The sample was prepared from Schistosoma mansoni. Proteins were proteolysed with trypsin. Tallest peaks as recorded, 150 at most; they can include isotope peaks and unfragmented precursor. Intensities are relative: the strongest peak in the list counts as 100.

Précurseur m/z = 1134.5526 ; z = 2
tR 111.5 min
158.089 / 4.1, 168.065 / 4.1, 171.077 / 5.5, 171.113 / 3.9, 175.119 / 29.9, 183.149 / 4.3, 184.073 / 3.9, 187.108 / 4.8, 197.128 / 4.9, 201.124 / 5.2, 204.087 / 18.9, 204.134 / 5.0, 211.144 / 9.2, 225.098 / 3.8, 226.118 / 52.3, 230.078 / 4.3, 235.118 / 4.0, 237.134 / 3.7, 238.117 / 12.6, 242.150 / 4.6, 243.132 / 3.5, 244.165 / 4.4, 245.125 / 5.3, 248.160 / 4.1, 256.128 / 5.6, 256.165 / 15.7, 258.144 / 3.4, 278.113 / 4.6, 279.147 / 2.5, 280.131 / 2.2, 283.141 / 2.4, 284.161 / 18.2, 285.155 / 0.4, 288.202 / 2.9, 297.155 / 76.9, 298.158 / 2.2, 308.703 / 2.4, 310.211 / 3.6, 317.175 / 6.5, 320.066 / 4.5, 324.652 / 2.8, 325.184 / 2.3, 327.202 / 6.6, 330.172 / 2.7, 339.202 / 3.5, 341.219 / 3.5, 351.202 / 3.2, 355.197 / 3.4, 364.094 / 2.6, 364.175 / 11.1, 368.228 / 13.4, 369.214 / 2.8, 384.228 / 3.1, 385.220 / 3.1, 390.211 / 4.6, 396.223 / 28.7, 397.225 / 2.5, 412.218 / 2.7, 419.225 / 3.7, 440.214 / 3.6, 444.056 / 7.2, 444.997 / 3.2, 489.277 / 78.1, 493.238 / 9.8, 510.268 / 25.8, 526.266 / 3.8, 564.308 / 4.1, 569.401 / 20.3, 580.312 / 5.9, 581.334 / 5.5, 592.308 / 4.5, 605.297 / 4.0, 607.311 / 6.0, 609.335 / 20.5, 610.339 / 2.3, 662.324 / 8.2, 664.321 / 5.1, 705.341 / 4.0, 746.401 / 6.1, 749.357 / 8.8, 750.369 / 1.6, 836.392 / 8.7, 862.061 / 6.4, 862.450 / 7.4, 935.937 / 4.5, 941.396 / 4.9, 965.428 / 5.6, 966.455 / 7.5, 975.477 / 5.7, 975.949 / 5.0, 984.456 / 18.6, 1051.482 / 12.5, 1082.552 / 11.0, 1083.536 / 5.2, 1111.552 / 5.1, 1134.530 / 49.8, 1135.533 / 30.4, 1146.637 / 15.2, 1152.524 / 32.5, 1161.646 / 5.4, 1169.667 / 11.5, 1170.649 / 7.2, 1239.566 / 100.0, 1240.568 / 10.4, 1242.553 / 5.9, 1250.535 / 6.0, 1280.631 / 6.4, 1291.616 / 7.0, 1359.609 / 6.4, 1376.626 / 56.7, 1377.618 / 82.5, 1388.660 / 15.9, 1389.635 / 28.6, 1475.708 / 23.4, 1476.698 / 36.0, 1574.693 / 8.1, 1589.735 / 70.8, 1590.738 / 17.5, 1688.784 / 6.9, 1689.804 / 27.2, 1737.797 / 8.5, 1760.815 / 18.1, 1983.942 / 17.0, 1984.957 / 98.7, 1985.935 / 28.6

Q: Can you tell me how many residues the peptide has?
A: Length: 21 residues.

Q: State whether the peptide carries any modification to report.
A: Yes: acetylation on the N-terminus.

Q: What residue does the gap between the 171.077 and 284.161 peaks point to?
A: The residue mass of leucine or isoleucine (L/I) is 113.084, which matches the gap of 113.084.

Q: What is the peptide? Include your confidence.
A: [Acetyl]-AGIPQAVNVHSTSQMTDNLSR
Match confidence: 0.99
Could also be: none found

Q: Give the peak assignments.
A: 171.077 -> b2; 171.113 -> internal GI; 175.119 -> y1; 183.149 -> internal IP-CO; 201.124 -> internal LS; 211.144 -> internal IP; 225.098 -> internal HS; 226.118 -> internal PQ; 230.078 -> internal DN; 237.134 -> internal VH; 245.125 -> y2-NH3; 256.165 -> a3; 284.161 -> b3; 285.155 -> internal AVN; 297.155 -> internal PQA; 298.158 -> internal PQA isotope; 339.202 -> internal IPQ; 396.223 -> internal GIPQ; 397.225 -> internal GIPQ isotope; 489.277 -> y4; 510.268 -> internal PQAVN; 580.312 -> b6; 609.335 -> internal PQAVNV; 610.339 -> internal PQAVNV isotope; 836.392 -> y7; 935.937 -> y17-NH3++; 984.456 -> y18-NH3++; 1051.482 -> y9; 1152.524 -> y10; 1239.566 -> y11; 1240.568 -> y11 isotope; 1359.609 -> y12-NH3; 1376.626 -> y12; 1377.618 -> y12 isotope; 1475.708 -> y13; 1589.735 -> y14; 1590.738 -> y14 isotope; 1688.784 -> y15; 1984.957 -> y18

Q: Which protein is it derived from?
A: Microtubule-associated protein RP/EB family member 1 (G4VQH7), residues 2 to 22.

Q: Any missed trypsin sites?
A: Missed sites: 0.

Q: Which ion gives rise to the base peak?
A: Peak m/z 1239.566 -> y11: the last 11 residues (STSQMTDNLSR), charge 1+.

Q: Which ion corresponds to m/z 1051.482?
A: You are looking at y9 at m/z 1051.482, which corresponds to the last 9 residues (SQMTDNLSR), charge 1+.